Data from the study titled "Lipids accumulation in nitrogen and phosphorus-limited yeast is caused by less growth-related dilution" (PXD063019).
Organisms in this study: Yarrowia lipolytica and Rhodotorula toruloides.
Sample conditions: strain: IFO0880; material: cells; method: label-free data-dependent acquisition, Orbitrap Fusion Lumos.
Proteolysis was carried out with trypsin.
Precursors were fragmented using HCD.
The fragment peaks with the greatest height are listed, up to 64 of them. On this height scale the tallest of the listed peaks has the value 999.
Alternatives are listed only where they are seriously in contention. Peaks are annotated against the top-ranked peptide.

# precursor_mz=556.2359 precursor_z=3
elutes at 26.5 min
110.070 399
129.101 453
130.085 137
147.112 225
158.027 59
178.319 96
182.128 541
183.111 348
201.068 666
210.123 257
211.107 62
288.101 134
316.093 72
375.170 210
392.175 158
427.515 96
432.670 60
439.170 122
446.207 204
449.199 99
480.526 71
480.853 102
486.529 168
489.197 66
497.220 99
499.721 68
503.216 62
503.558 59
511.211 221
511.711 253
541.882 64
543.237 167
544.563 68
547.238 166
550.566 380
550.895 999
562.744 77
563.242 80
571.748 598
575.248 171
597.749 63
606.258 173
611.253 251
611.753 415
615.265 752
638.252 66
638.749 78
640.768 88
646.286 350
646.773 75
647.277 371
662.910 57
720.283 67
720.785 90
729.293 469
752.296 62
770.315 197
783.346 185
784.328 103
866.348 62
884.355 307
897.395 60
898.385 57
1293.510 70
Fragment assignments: none made
Plausible peptides: not identified
Precursor neutral mass: 1665.686 Da